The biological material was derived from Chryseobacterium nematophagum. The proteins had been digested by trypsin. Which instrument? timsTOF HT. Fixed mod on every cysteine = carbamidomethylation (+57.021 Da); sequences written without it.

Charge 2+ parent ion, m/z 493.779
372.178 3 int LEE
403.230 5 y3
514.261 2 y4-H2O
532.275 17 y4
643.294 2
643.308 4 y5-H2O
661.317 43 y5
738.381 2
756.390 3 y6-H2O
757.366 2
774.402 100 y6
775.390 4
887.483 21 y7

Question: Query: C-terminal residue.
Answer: Arginine [R].

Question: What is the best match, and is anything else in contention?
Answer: VLLEEVER (prob. 0.99)

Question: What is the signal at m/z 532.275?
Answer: Identity of m/z 532.275: y4 - the last 4 residues (EVER), charge 1+.